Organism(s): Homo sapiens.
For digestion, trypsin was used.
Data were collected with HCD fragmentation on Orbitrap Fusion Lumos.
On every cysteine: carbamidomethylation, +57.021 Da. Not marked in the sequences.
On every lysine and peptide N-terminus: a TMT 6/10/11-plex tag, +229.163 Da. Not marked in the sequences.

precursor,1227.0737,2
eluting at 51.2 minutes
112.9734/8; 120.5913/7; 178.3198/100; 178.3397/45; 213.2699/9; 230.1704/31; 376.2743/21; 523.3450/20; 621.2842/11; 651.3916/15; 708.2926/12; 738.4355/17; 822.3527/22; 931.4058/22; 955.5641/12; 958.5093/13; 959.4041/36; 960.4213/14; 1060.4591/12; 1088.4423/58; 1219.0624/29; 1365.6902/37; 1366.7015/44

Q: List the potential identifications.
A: CACSNHEPYFGYSGAFK
How sure: near certain

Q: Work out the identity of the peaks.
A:
  230.1704 whole tag
  376.2743 y1
  523.3450 y2
  651.3916 y4
  708.2926 b4
  738.4355 y5
  822.3527 b5
  931.4058 a6
  958.5093 y7
  959.4041 b6
  1088.4423 b7
  1365.6902 y10
  1366.7015 y10 isotope

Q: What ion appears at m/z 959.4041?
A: You are looking at b6 at m/z 959.4041, which corresponds to the first 6 residues (CACSNH), charge 1+.

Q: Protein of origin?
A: Serotransferrin (TF, Q29443, Bos taurus), residues 200 to 216.

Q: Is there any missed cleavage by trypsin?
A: No site was missed.

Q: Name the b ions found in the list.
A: b4, b5, b6 and b7.